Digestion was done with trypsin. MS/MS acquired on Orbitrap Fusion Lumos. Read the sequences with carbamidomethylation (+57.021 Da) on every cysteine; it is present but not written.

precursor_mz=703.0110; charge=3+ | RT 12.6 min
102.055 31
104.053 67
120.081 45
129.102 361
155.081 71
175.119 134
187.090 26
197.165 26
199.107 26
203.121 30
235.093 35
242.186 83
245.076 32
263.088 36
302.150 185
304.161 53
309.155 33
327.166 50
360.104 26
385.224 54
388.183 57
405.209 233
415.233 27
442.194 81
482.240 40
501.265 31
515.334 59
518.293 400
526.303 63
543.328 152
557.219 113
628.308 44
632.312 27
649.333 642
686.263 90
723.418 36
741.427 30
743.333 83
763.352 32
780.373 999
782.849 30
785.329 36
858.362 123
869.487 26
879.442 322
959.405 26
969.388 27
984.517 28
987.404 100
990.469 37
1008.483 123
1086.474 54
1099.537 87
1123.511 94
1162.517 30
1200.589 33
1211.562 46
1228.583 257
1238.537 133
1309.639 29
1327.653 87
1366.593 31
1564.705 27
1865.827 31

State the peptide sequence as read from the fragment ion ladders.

The precursor appears at m/z 703.0110 with charge 3+; its neutral mass is 2106.011 Da.

We read the y series from the C-terminus, starting from water plus a proton (19.018):
y1 175.119: +156.101 = R
y2 304.161: +129.042 = E
y3 405.209: +101.048 = T
y4 518.293: +113.084 = L/I
y5 649.333: +131.040 = M
y6 780.373: +131.040 = M
y7 879.442: +99.069 = V
y8 1008.483: +129.041 = E
y9 1123.511: +115.028 = D
y10 1238.537: +115.026 = D
y11 1366.593: +128.056 = Q
y13 1564.705: +198.112 = a gap (could be P + T, in either order)
Between the last y ion and the whole peptide (MH+): 542.31 = a gap (residues unknown)

The b series goes from the N-terminus, and its starting value is a proton (1.007):
b2 242.186: +241.179 = a gap (could be K + L/I, in either order)
b(n) 543.328: +301.142 = a gap (residues unknown)
b(n) 741.427: +198.099 = a gap (could be P + T, in either order)
b(n) 869.487: +128.060 = Q
b(n) 984.517: +115.030 = D
b(n) 1099.537: +115.020 = D
b(n) 1228.583: +129.046 = E
b(n) 1327.653: +99.070 = V

Partial sequence: <241.179><301.142><198.099>QDDEVMMLTER. L is written for L/I.

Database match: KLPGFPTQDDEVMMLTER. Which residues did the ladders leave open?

Gap 241.179 -> KL (241.179)
Gap 301.142 -> PGF (301.143)
Gap 198.099 -> PT (198.100)
Whole peptide: calculated 2106.013 Da, measured 2106.011.

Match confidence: high
Marked peaks:
- imm. E, 102.06
- imm. M, 104.05
- imm. F, 120.08
- int PG, 155.08
- y1, 175.12
- int PT, 199.11
- int MM-CO, 235.09
- b2, 242.19
- int DE, 245.08
- int MM, 263.09
- int PGF, 302.15
- y2, 304.16
- int PTQ-H2O, 309.16
- int PTQ, 327.17
- int DDE, 360.10
- y3-NH3, 388.18
- y3, 405.21
- int LPGF, 415.23
- int PTQD, 442.19
- y4-NH3, 501.27
- a5, 515.33
- y4, 518.29
- b5-NH3, 526.30
- b5, 543.33
- int PTQDD, 557.22
- int PGFPTQ, 628.31
- y5-NH3, 632.31
- y5, 649.33
- int PTQDDE, 686.26
- b7-H2O, 723.42
- b7, 741.43
- y6-NH3, 763.35
- y6, 780.37
- y13^2+, 782.85
- b8, 869.49
- y7, 879.44
- b9, 984.52
- y8-H2O, 990.47
- y8, 1008.48
- b10, 1099.54
- y9, 1123.51
- a11, 1200.59
- b11-NH3, 1211.56
- b11, 1228.58
- y10, 1238.54
- b12-H2O, 1309.64
- b12, 1327.65
- y11, 1366.59
- y13, 1564.71
- y16, 1865.83